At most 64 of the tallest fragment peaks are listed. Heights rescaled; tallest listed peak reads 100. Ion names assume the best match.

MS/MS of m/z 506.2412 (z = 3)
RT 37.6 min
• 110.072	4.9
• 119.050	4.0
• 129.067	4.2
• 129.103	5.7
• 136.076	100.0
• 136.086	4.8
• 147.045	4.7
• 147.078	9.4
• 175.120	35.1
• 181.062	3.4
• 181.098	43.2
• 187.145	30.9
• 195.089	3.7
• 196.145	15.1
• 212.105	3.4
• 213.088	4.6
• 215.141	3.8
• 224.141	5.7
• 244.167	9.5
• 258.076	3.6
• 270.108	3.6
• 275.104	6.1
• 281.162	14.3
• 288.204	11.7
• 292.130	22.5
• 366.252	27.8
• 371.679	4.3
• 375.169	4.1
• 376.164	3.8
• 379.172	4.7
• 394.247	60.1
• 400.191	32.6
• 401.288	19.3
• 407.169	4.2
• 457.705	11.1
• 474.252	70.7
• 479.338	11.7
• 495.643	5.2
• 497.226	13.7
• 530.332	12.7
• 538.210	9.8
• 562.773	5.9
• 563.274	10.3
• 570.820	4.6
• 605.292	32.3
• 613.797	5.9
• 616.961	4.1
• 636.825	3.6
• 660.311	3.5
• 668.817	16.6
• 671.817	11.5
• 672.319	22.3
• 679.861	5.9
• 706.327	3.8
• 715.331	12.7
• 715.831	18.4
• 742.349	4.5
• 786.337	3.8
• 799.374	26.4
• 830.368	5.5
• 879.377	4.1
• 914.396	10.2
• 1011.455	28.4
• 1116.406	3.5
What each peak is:
mz,ion
175.120,y_1
474.252,y_4
605.292,y_5
742.349,y_6
371.679,y_6(2+)
799.374,y_7
400.191,y_7(2+)
914.396,y_8
457.705,y_8(2+)
1011.455,y_9
562.773,y_10(2+)
292.130,b_2
497.226,y_9-H2O(2+)
668.817,y_12-NH3(2+)
275.104,b_2-NH3
375.169,b_3-H2O
187.145,internal TL-CO
195.089,internal GH
213.088,internal PD
215.141,internal TL
270.108,internal PDG
407.169,internal PDGH
538.210,internal PDGHM
110.072,imm(H)
136.076,imm(Y)
Leading candidate: YQTLPDGHMPAMR
Estimated probability: 99%
Theoretical neutral mass: 1515.6963 Da
Source protein: Actin-binding LIM protein 1 (ABLIM1, O14639)
Location: 688-700
Protein's organism: Homo sapiens
Measured neutral mass: 1515.702 Da
Order taken from the database: Y1-Q2, P10-M12

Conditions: Biological source: Homo sapiens. Fragmentation was carried out by HCD.